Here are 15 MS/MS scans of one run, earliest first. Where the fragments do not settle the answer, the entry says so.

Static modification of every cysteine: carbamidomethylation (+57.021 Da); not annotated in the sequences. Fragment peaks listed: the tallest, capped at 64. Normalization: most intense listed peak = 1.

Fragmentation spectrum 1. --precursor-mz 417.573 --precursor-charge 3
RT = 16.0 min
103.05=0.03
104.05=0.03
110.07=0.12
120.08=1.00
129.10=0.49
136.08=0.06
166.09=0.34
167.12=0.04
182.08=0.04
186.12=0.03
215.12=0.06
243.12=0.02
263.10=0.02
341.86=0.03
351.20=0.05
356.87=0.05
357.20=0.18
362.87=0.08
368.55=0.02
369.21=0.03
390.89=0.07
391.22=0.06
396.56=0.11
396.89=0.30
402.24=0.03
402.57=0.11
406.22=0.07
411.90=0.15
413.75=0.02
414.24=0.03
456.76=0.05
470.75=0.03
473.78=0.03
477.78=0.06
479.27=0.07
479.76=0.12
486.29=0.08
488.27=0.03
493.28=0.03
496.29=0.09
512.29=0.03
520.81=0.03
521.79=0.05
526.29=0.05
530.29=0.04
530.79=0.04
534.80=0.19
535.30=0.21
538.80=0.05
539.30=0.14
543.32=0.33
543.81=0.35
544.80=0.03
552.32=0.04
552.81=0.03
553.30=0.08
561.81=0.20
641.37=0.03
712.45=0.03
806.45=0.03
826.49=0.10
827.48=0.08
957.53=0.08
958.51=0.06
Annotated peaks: 166.09: y1 +F | 806.45: y6 | 496.29: y8(2+) +GK | 561.81: y9(2+) +M | 486.29: b8(2+) | 543.32: b9(2+) +N | 263.10: y2-17 | 552.81: y9-18(2+) | 553.30: y9-17(2+) | 243.12: b2-17 | 477.78: b8-17(2+) | 534.80: b9-17(2+) | 411.90: p-17(3+) | 186.12: int GK | 104.05: imm. M | 120.08: imm. F
Possible sequences:
#1 KMGKKRIENF (0.99)

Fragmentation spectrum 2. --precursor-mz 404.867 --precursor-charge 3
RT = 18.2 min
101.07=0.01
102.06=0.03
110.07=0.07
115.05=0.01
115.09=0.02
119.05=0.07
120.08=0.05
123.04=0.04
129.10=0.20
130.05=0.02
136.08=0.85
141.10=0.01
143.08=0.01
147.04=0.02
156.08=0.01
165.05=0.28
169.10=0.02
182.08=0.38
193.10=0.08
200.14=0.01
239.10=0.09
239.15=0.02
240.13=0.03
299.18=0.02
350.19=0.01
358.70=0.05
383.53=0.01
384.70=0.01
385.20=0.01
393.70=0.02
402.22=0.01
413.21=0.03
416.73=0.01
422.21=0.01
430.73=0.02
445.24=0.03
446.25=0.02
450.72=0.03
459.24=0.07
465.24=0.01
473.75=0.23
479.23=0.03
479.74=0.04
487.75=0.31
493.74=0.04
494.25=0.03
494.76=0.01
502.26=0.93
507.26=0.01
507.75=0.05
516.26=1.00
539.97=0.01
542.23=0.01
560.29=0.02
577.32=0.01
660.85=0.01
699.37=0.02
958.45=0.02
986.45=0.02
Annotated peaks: 182.08: y1 +Y | 239.10: y2 +G | 299.18: b3 +R[+28.0313]GG | 446.25: b4 +F | 560.29: b5 +N | 358.70: b6(2+) +R | 402.22: b7(2+) +S | 430.73: b8(2+) +G | 459.24: b9(2+) +G | 487.75: b10(2+) +G | 516.26: b11(2+) +G | 699.37: b6-17 | 350.19: b6-17(2+) | 393.70: b7-17(2+) | 422.21: b8-17(2+) | 450.72: b9-17(2+) | 507.26: b11-18(2+) | 507.75: b11-17(2+) | 115.05: int GG | 120.08: imm. F | 136.08: imm. Y
Possible sequences:
#1 R[+28.0313]GGFNRSGGGGY (0.85)

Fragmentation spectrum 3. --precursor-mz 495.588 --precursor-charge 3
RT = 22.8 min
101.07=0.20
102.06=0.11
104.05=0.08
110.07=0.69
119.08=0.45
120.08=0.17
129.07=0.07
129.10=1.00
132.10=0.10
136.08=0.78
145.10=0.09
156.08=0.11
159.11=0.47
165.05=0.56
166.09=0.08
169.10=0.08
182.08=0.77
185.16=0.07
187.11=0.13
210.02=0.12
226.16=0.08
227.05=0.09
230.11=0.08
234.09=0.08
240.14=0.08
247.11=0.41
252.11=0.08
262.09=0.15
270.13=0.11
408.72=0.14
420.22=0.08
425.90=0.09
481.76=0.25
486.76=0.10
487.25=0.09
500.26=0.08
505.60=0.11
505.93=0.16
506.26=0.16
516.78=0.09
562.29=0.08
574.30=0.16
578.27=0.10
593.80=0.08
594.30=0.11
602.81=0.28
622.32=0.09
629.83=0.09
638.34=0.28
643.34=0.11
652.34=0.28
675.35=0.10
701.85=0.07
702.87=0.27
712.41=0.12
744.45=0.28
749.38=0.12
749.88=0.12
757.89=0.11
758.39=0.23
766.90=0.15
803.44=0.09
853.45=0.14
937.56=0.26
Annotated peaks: 182.08: y1 +Y | 675.35: b6 | 803.44: b7 +K | 516.78: b9(2+) +TQ | 574.30: b10(2+) +N[+0.9840] | 602.81: b11(2+) +G | 652.34: b12(2+) +V | 593.80: b11-18(2+) | 594.30: b11-17(2+) | 643.34: b12-18(2+) | 101.07: imm. Q | 120.08: imm. F | 136.08: imm. Y
Possible sequences:
#1 KRDFGAKTQN[+0.9840]GVY (0.98)

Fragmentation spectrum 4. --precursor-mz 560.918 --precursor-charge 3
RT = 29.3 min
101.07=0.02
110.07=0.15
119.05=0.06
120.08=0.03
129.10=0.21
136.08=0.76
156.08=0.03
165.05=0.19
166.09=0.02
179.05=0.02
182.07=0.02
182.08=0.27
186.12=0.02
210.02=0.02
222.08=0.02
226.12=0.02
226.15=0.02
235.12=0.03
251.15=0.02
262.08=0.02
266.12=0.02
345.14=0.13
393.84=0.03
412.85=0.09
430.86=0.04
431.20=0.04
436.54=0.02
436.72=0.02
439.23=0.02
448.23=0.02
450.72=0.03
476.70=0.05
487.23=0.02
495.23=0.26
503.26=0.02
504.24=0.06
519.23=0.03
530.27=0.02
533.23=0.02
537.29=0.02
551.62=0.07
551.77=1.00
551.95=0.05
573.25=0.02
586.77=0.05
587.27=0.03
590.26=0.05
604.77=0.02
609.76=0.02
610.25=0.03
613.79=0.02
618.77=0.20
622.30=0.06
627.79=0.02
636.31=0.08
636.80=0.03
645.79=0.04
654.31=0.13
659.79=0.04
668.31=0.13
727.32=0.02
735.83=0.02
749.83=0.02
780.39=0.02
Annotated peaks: 182.08: y1 +Y | 345.14: y2 +Y | 645.79: y11(2+) | 262.08: b2 +M[+15.9949]N | 476.70: b8(2+) | 533.23: b9(2+) +L | 590.26: b10(2+) +N | 618.77: b11(2+) +G | 668.31: b12(2+) +V | 749.83: b13(2+) +Y | 609.76: b11-18(2+) | 610.25: b11-17(2+) | 659.79: b12-17(2+) | 266.12: int HAG | 110.07: imm. H | 136.08: imm. Y
Possible sequences:
#1 M[+15.9949]NKCHAGHLNGVYY at M+1 (0.99)

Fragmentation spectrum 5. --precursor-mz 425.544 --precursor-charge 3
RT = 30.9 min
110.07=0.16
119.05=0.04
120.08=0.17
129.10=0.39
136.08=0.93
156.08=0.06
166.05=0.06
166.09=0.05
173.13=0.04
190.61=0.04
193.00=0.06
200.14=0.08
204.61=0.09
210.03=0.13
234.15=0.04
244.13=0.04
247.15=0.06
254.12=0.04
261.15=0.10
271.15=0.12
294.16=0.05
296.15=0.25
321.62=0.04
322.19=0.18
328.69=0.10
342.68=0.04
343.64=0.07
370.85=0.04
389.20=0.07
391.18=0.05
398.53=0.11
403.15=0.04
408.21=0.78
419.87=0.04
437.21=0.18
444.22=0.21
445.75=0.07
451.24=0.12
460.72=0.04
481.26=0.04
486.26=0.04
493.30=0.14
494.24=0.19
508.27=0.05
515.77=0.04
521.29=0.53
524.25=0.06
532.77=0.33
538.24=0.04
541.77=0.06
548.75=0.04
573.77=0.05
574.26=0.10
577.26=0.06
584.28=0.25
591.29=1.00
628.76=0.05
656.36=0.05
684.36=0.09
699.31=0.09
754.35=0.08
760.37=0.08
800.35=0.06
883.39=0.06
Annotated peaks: 166.09: y1 +F | 322.19: y2 +R | 437.21: y3 +D | 584.28: y4 +F | 699.31: y5 +D | 538.24: y8(2+) +KM[+15.9949]T | 573.77: y9(2+) +A | 200.14: b2 +KA | 883.39: y7-64 | 541.77: y9-64(2+) | 419.87: p-17(3+) | 120.08: imm. F
Possible sequences:
#1 KAKM[+15.9949]TDFDRF (0.90)

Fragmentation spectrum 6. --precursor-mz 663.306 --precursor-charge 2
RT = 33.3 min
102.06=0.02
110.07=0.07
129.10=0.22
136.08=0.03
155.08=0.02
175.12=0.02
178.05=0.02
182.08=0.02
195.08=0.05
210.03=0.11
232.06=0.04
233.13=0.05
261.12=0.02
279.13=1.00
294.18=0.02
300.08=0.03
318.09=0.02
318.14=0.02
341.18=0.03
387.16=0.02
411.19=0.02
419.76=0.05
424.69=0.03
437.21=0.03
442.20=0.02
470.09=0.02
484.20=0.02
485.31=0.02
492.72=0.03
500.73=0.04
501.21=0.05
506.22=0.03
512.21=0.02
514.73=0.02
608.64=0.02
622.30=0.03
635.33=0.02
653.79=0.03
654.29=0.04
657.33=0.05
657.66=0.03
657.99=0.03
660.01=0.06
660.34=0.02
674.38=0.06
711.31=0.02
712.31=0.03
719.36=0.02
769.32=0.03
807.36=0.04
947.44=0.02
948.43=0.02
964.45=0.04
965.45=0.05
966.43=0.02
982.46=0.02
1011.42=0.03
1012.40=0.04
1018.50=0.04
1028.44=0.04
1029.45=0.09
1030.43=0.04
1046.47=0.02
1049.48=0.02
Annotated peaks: 182.08: y1 +Y | 279.13: y2 +P | 442.20: y3 +Y | 1046.47: b9 | 261.12: y2-18 | 387.16: b3-17 | 501.21: b4-17 | 712.31: b6-17 | 1029.45: b9-17 | 514.73: b9-18(2+) | 653.79: p-18(2+) | 654.29: p-17(2+) | 155.08: int GP | 318.14: int GPY | 136.08: imm. Y
Possible sequences:
#1 QM[+15.9949]KNPNGPYPY at M+1 (0.85)

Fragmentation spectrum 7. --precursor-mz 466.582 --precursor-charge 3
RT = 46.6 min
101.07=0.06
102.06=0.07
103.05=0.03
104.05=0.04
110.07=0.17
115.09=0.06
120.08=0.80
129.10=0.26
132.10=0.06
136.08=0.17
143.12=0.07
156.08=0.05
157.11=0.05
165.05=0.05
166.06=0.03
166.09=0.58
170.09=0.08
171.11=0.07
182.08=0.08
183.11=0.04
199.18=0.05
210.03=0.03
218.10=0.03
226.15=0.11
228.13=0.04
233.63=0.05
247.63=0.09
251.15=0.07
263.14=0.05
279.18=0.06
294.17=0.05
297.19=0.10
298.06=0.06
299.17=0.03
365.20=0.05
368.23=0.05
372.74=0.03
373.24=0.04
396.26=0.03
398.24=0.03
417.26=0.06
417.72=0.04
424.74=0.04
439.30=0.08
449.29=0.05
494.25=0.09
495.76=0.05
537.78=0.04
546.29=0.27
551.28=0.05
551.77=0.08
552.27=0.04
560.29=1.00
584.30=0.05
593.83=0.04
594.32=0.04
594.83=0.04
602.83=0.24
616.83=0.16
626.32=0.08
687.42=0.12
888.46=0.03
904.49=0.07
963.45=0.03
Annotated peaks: 166.09: y1 +F | 904.49: y8 | 294.17: b2 +RH | 365.20: b3 +A | 183.11: b3(2+) | 494.25: b4 +E | 247.63: b4(2+) | 417.72: b7(2+) +PSR | 495.76: b9(2+) +VG | 560.29: b10(2+) +E | 616.83: b11(2+) +L | 546.29: y5-18 | 551.28: b10-18(2+) | 551.77: b10-17(2+) | 626.32: int PSRVGE | 102.06: imm. E | 110.07: imm. H | 120.08: imm. F
Possible sequences:
#1 RHAEPSRVGELF (0.99)

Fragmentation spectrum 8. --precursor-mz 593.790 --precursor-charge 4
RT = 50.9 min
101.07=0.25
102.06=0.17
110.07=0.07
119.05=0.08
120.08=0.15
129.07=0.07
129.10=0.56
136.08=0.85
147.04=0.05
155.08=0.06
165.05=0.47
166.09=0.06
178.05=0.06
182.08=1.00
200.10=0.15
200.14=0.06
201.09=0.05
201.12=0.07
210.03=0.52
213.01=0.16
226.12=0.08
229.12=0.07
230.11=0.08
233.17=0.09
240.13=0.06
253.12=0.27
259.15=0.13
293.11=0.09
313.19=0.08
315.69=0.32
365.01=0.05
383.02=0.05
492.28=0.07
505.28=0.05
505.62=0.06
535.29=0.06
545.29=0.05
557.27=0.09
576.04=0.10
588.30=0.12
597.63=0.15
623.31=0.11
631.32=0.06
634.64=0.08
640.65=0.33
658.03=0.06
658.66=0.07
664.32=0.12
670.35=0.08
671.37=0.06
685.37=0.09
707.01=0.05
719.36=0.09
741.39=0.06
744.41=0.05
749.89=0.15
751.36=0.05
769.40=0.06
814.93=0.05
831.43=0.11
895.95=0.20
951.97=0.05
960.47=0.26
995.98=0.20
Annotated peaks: 182.08: y1 +Y | 253.12: y2 +A | 129.07: b2 +AG | 557.27: b6 | 670.35: b7 +L | 741.39: b8 +A | 685.37: b13(2+) | 749.89: b14(2+) +E | 831.43: b15(2+) +Y | 895.95: b16(2+) +E | 597.63: b16(3+) | 960.47: b17(2+) +E | 640.65: b17(3+) | 995.98: b18(2+) +A | 664.32: b18(3+) | 707.01: b19(3+) +Q | 951.97: b17-17(2+) | 101.07: a2 | 200.10: int AQ | 200.14: int KA | 201.09: int EA | 201.12: int DL-28 | 229.12: int DL | 293.11: int EY | 102.06: imm. E | 136.08: imm. Y
Possible sequences:
#1 AGNKADLANKRMVEYEEAQAY at M+1 (0.99)

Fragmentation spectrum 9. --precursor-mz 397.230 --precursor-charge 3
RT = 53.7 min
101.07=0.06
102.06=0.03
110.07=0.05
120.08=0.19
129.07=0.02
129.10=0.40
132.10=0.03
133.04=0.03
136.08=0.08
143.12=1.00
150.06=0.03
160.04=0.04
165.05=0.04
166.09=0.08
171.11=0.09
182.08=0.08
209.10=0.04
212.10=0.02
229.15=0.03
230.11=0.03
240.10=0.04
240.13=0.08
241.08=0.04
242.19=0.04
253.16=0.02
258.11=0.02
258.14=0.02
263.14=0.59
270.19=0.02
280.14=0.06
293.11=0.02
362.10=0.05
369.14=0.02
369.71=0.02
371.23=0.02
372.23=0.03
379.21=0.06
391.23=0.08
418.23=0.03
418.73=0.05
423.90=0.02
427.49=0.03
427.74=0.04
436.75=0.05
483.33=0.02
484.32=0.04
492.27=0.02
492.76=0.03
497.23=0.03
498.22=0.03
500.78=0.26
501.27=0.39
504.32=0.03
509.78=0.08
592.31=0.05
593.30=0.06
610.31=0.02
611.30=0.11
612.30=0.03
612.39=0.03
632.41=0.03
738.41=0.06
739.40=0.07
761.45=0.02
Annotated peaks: 166.09: y1 +F | 263.14: y2 +P | 391.23: y3 +K | 504.32: y4 +L | 632.41: y5 +K | 761.45: y6 +E | 509.78: y8(2+) +QE | 171.11: b2 +GI | 372.23: y6-18(2+) | 436.75: y7-18(2+) | 500.78: y8-18(2+) | 501.27: y8-17(2+) | 143.12: a2 | 230.11: int QE-28 | 240.10: int QE-18 | 240.13: int EK-18 | 242.19: int KL | 258.11: int QE | 258.14: int EK | 371.23: int EKL | 101.07: imm. Q | 102.06: imm. E | 120.08: imm. F
Possible sequences:
#1 GIQEEKLKPF at M+1 (0.90)

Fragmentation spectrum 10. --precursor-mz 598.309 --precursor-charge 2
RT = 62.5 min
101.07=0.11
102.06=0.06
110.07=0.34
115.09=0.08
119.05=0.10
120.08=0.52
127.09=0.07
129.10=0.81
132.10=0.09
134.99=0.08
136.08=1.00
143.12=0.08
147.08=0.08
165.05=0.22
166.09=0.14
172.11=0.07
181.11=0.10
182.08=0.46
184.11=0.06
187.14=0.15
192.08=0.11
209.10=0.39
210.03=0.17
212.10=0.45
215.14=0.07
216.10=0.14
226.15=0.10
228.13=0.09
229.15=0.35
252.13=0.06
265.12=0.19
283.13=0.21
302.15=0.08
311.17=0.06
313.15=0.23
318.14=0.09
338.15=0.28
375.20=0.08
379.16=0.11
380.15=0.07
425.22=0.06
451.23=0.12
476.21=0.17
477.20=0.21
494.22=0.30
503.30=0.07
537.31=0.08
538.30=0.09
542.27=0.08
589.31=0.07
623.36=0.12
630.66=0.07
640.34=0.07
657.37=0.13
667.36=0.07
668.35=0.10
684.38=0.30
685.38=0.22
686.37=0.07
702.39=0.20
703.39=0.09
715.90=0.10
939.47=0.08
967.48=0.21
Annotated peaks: 182.08: y1 +Y | 283.13: y2 +T | 494.22: y4 +PN | 702.39: b6 | 265.12: y2-18 | 379.16: y3-18 | 380.15: y3-17 | 476.21: y4-18 | 477.20: y4-17 | 311.17: b3-17 | 425.22: b4-17 | 537.31: b5-18 | 538.30: b5-17 | 684.38: b6-18 | 685.38: b6-17 | 101.07: a1 | 172.11: a2 | 589.31: p-18(2+) | 184.11: int PN-28 | 212.10: int PN | 216.10: int NT | 228.13: int NL | 313.15: int PNT | 375.20: int NLF | 503.30: int KNLF | 120.08: imm. F | 136.08: imm. Y
Possible sequences:
#1 QAKNLFPNTY (0.90)

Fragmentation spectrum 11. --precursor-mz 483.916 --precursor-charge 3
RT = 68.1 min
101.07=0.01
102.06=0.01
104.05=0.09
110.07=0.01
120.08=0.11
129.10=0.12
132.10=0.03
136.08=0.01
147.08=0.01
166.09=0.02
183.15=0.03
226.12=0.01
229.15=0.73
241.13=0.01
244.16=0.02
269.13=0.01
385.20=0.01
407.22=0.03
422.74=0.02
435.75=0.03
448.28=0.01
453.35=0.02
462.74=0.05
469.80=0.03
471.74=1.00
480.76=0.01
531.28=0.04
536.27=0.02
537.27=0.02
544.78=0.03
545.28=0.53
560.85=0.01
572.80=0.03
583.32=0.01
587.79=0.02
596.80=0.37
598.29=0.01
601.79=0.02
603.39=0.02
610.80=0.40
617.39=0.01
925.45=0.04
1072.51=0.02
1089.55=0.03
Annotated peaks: 132.10: y1 +L | 229.15: y2 +P | 471.74: b8(2+) | 1089.55: b9 +F | 545.28: b9(2+) | 610.80: b10(2+) +M | 269.13: b2-17 | 925.45: b8-17 | 462.74: b8-18(2+) | 1072.51: b9-17 | 536.27: b9-18(2+) | 601.79: b10-18(2+) | 102.06: a1 | 101.07: imm. Q | 104.05: imm. M | 120.08: imm. F
Possible sequences:
#1 ERVRQSADFMPL at M+1 (0.90)

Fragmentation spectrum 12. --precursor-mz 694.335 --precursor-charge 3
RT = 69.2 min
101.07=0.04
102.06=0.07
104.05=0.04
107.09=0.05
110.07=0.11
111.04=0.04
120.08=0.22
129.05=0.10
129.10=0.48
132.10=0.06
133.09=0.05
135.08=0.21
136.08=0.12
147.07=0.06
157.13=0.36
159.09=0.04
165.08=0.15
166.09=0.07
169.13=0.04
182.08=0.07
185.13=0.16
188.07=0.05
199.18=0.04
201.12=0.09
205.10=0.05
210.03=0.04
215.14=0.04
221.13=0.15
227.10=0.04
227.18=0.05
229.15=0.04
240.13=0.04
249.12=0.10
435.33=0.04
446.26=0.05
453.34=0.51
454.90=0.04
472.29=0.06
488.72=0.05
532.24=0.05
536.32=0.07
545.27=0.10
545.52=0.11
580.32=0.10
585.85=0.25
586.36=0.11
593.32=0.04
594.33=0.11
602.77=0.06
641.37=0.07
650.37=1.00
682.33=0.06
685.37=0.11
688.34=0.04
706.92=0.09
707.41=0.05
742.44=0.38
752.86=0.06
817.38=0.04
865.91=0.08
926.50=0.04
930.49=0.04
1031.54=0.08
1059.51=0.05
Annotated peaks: 182.08: y1 +Y | 817.38: y13(2+) | 865.91: y14(2+) +P | 249.12: b2 +TF | 752.86: b13(2+) | 221.13: a2 | 102.06: imm. E | 110.07: imm. H | 120.08: imm. F | 136.08: imm. Y | 159.09: imm. W
Possible sequences:
#1 TFTPEWGADLRTEHEKY at M+1 (0.70)

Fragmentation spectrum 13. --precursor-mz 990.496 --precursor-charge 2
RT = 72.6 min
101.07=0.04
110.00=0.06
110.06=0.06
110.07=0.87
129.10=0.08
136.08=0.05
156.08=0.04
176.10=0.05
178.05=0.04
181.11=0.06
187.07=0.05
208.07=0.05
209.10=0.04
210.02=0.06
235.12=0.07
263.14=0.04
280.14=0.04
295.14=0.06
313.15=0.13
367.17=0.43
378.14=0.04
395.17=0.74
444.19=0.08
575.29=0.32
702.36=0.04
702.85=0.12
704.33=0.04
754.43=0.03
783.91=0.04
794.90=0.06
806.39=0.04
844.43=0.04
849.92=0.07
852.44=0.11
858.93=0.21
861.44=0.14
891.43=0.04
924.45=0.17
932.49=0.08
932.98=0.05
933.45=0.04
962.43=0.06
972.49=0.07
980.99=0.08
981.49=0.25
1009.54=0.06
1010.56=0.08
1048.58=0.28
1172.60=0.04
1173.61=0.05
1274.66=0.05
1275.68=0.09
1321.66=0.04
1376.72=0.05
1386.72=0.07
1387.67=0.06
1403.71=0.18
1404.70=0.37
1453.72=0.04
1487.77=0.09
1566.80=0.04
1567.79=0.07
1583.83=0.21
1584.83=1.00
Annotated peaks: 263.14: y2 +ML | 575.29: y5 +PSQ | 704.33: y6 +E | 1173.61: y10 | 1386.72: y12 +NV | 1487.77: y13 +T | 1584.83: y14 +P | 861.44: y15(2+) +H | 932.49: y17(2+) +AA | 187.07: b2 +DA | 395.17: b4 +AH | 806.39: b8 | 1404.70: b13 | 702.85: b13(2+) | 794.90: b15(2+) +PS | 858.93: b16(2+) +Q | 924.45: b17(2+) +M | 1566.80: y14-18 | 1567.79: y14-17 | 783.91: y14-18(2+) | 852.44: y15-18(2+) | 1387.67: b13-17 | 849.92: b16-18(2+) | 980.99: p-18(2+) | 981.49: p-17(2+) | 181.11: int AH-28 | 209.10: int AH | 235.12: int HP | 280.14: int AAH | 101.07: imm. Q | 110.07: imm. H
Possible sequences:
#1 DAAHPTNVQ[+0.9840]RLAEPSQML at M+1 (0.75)
#2 DAAHPTN[+0.9840]VQRLAEPSQML at M+1 (0.15)

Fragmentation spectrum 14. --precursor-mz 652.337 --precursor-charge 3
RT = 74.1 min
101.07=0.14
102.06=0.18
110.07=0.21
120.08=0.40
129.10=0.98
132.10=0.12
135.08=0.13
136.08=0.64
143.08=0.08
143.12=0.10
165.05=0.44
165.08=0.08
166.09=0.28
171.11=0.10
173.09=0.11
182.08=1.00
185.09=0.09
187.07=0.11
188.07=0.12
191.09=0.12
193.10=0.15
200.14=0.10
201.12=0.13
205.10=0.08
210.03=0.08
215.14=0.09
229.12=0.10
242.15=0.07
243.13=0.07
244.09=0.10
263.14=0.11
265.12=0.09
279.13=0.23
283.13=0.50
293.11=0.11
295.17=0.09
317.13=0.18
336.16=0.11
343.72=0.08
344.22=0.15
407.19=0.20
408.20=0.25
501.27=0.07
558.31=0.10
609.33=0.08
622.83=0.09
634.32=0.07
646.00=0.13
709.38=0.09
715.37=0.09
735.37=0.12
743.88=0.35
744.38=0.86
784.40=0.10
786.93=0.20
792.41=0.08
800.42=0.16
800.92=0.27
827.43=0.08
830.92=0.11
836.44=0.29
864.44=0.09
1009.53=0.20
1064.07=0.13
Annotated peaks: 182.08: y1 +Y | 283.13: y2 +T | 200.14: b2 +KA | 501.27: b9(2+) | 743.88: b13(2+) | 800.42: b14(2+) +L | 265.12: y2-18 | 336.16: y3-18 | 735.37: b13-17(2+) | 827.43: b15-17(2+) | 101.07: imm. Q | 102.06: imm. E | 136.08: imm. Y | 744.38: b13(2+) 13C | 800.92: b14(2+) 13C
Possible sequences:
#1 KASETQRSLLEQDLATY at M+2 (0.90)

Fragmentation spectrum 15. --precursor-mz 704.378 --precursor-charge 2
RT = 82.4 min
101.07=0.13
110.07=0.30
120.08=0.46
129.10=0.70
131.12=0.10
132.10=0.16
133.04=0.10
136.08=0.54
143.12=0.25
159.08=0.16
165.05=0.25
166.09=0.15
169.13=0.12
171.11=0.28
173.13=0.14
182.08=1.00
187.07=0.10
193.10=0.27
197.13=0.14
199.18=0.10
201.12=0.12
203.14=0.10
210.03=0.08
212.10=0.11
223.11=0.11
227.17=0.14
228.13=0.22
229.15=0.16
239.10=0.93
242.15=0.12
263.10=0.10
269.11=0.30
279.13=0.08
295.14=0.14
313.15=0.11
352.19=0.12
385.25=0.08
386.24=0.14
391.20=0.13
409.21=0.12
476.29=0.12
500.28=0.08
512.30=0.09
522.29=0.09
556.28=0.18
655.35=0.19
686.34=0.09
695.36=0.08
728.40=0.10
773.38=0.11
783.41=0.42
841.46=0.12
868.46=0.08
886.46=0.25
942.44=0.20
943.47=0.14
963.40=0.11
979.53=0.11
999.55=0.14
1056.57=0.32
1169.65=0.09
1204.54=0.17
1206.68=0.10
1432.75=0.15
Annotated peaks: 182.08: y1 +Y | 239.10: y2 +G | 352.19: y3 +L | 409.21: y4 +G | 522.29: y5 +I | 159.08: b2 +SA | 386.24: b4 +KV | 500.28: b5 +N | 686.34: b7 +N[+0.9840]A | 773.38: b8 +S | 886.46: b9 +L | 999.55: b10 +I | 1056.57: b11 +G | 1169.65: b12 +L | 391.20: y4-18 | 868.46: b9-18 | 695.36: p-18(2+) | 228.13: int GLG | 385.25: int ASLI | 136.08: imm. Y
Possible sequences:
#1 SAKVNN[+0.9840]ASLIGLGY (0.70)
#2 SAKVN[+0.9840]NASLIGLGY (0.25)
These differ only in where the modification sits.

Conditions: Origin (species): Homo sapiens. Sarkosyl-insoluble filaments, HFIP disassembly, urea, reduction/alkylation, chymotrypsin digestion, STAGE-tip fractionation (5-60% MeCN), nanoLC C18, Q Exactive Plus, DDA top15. Experimental condition: material: prefrontal cortex, sarkosyl-insoluble filament extract; clinical group: FTLD-TDP type C; extract: sarkosyl-insoluble, chymotrypsin digest; fraction: 3. Digested with chymotrypsin. Precursors were fragmented using HCD; instrument: Q Exactive Plus.